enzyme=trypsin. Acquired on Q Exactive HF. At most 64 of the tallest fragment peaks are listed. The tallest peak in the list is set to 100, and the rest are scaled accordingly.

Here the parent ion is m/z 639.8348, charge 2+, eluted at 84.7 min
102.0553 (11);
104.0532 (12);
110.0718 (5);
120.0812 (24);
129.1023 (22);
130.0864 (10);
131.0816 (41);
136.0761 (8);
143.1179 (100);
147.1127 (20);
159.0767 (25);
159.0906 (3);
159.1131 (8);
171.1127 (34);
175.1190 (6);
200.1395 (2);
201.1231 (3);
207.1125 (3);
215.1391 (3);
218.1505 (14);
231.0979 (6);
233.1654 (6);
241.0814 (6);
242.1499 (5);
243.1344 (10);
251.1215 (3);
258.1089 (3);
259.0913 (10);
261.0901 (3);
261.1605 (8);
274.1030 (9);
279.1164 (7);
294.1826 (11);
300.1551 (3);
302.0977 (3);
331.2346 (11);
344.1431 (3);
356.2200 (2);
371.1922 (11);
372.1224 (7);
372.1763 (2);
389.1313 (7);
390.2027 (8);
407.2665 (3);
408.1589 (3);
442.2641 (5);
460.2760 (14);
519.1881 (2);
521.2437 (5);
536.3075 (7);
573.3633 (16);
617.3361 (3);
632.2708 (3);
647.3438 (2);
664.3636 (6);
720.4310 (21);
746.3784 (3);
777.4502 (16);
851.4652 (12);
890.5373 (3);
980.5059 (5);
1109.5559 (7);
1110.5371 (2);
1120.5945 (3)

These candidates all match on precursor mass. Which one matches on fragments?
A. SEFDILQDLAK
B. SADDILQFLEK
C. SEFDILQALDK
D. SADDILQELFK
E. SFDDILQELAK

Answer: D (SADDILQELFK). Count of matched b and y ions: 3 for A, 9 for B, 1 for C, 11 for D and 4 for E.

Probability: 0.99
Peak identities:
102.0553,imm(E)
120.0812,imm(F)
129.1023,y1-H2O
130.0864,y1-NH3
131.0816,a2
147.1127,y1
159.0767,b2
274.1030,b3
294.1826,y2
302.0977,int. ADD
344.1431,int. DDI
371.1922,int. LQE
389.1313,b4
390.2027,int. ELF
407.2665,y3
536.3075,y4
647.3438,y5-NH3
664.3636,y5
777.4502,y6
890.5373,y7
1120.5945,y9